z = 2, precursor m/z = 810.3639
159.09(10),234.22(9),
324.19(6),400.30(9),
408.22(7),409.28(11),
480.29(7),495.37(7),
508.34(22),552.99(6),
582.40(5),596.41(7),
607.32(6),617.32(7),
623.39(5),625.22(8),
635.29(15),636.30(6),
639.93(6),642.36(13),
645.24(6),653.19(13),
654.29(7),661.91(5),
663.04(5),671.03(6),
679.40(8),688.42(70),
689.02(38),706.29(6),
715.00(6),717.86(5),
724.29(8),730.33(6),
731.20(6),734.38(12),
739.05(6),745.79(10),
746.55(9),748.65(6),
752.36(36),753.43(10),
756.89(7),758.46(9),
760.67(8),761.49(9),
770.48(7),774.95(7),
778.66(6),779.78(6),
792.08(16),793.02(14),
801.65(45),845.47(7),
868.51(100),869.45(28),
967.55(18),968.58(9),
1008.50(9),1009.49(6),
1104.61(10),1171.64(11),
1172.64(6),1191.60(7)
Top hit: EDPSSHVPEFSSSSK (confidence 0.99)
Theoretical neutral mass: 1618.7111 Da
Error: +1.3 ppm
Matched intensity: 56%
Backbone bonds with an ion: 11 of 14
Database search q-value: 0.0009
Observed mass: 1618.713 Da
Order not shown by the fragments: P8-E9, S14-K15
Fragment matches: 868.51 = y8, 688.42 = y13++, 801.65 = p-H2O++, 752.36 = b7, 869.45 = y8 isotope, 967.55 = y9, 635.29 = b6-H2O, 642.36 = y6, 653.19 = b6, 734.38 = b7-H2O, 1104.61 = y10, 745.79 = y14++, 234.22 = y2, 968.58 = y9 isotope, 625.22 = a6, 596.41 = y11++, 495.37 = y5, 408.22 = y4, 654.29 = b6 isotope, 1191.60 = y11, 324.19 = b3-H2O, 639.93 = y12++, 552.99 = y10++

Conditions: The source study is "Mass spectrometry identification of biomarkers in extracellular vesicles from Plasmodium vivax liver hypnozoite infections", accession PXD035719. Plasma EVs isolated by size-exclusion chromatography, digested with PreOmics kit, analysed on EASY-nLC 1200 with Orbitrap Fusion Lumos, DDA, 90 min gradient. Conditions of this sample: material: plasma extracellular vesicles. Proteins were digested with trypsin. Mass spectrometer Orbitrap Fusion Lumos, fragmentation HCD. Low-resolution MS/MS; allow 0.5 m/z on fragment masses.